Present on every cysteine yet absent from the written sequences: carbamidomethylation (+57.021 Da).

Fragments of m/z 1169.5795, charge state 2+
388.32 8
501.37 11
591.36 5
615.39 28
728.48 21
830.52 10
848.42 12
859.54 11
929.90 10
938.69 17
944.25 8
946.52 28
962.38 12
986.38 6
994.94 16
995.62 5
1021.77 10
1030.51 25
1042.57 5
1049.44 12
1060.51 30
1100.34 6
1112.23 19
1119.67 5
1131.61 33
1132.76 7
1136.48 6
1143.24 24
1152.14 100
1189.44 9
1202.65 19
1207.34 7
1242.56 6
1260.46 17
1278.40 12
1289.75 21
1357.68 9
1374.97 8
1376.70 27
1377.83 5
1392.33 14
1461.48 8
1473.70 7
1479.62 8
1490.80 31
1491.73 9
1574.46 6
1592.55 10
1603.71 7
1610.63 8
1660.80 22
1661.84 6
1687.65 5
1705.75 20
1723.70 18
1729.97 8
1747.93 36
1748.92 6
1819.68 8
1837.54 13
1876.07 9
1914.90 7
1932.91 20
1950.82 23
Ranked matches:
1) N[+0.9840]YALQSGLNSSAANSMLNLVNR 99%
Mods: deamidation on N1
Calculated monoisotopic mass: 2337.1383 Da
Matched intensity: 68%
Protein match: Major ampullate spidroin 3B variant 3 (MaSp3B3, A0A8X6WIM3)
Location: 2723-2744
Species: Trichonephila clavipes
Precursor neutral mass: 2337.144 Da
Marked peaks:
m/z 388.32: y3+
m/z 501.37: y4+
m/z 615.39: y5+
m/z 728.48: y6+
m/z 859.54: y7+
m/z 946.52: y8+
m/z 1060.51: y9+
m/z 1131.61: y10+
m/z 1202.65: y11+
m/z 1289.75: y12+
m/z 1376.70: y13+
m/z 1490.80: y14+
m/z 1603.71: y15+
m/z 1660.80: y16+
m/z 1747.93: y17+
m/z 1876.07: y18+
m/z 938.69: y18++
m/z 994.94: y19++
m/z 1030.51: y20++
m/z 1112.23: y21++
m/z 591.36: b5+
m/z 848.42: b8+
m/z 962.38: b9+
m/z 1049.44: b10+
m/z 1136.48: b11+
m/z 1479.62: b15+
m/z 1610.63: b16+
m/z 1723.70: b17+
m/z 1950.82: b19+
m/z 1042.57: y9-H2O+
m/z 1473.70: y14-NH3+
m/z 1729.97: y17-H2O+
m/z 1021.77: y20-H2O++
m/z 830.52: b8-H2O+
m/z 1705.75: b17-H2O+
m/z 1932.91: b19-H2O+
m/z 1132.76: y10+ iso1
m/z 1377.83: y13+ iso1
m/z 1491.73: y14+ iso1
m/z 1661.84: y16+ iso1
m/z 1748.92: y17+ iso1

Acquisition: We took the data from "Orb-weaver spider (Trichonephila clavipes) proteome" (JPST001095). Sampled organism(s): Trichonephila clavipes. Sample details: material: dragline silk. The proteins had been digested by trypsin. Instrument: LTQ Orbitrap. Fragment tolerance: 0.5 m/z.